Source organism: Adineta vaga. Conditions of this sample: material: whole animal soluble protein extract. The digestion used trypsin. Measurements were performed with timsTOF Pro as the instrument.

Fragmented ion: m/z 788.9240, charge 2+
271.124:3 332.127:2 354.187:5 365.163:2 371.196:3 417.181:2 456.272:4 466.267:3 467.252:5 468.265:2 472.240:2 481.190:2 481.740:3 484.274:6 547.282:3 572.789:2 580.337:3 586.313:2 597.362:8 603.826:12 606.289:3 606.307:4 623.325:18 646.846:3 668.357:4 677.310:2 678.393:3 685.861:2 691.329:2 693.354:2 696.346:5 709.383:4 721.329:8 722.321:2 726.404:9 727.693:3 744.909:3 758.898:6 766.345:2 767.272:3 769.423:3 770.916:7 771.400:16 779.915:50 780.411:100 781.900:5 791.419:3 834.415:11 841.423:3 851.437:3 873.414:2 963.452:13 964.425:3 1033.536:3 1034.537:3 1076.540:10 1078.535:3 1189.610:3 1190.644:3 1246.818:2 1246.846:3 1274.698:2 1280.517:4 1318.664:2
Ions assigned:
mz,ion
623.325,y4
851.437,y6 +ID
547.282,y8++ +LE
603.826,y9++ +L
668.357,y10++ +E
371.196,b3 +QLE
484.274,b4 +L
597.362,b5 +L
726.404,b6 +E
606.307,y4-NH3
721.329,y5-NH3
834.415,y6-NH3
963.452,y7-NH3
481.740,y7-H2O++
1076.540,y8-NH3
1189.610,y9-NH3
1318.664,y10-NH3
466.267,b4-H2O
467.252,b4-NH3
580.337,b5-NH3
709.383,b6-NH3
693.354,b11-NH3++
779.915,prec-H2O++
780.411,prec-NH3++
Top hit: QLELLEIDRYER (prob. 99%)
Modified residues: none
Monoisotopic mass: 1575.8257 Da
Backbone bonds with an ion: 6 of 11
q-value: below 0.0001